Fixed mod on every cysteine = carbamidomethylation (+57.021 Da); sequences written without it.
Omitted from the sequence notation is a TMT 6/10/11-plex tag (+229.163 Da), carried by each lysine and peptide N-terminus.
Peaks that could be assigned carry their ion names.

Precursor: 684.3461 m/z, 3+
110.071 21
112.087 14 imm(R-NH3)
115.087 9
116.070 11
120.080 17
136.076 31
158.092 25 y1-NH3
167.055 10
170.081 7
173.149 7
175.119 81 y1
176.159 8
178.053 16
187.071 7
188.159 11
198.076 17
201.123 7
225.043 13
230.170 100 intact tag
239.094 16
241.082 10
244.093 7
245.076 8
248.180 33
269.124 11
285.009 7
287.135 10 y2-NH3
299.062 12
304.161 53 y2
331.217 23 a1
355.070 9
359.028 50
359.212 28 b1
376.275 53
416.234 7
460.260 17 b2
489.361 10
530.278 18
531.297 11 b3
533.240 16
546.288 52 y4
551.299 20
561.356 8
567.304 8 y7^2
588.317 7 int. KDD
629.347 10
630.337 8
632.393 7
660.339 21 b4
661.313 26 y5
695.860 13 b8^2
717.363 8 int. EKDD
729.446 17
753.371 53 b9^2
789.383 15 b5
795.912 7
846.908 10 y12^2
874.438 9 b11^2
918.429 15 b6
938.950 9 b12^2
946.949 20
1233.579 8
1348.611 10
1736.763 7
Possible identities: {"ETAEEEKDDLEER": "99%"}
Mods: only the fixed ones
Elemental formula: C79[13C]8H141N19[15N]2O35
Precursor mass error: +2.8 ppm
Share of listed intensity explained: 51%
Backbone bonds with an ion: 10 of 12
Order not fixed by the main ion series: K7-D8, L10-E11

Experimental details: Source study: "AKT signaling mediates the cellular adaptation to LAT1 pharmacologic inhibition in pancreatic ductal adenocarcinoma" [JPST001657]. organism=Homo sapiens. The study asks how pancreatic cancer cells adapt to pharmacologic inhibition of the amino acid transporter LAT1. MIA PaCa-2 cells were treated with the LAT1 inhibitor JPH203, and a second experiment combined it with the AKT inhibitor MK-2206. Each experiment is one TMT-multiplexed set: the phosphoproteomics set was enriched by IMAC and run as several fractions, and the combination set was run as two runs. Conditions of this sample: strain: MIA PaCa-2; material: cells. Digested with trypsin. Recorded on Q Exactive.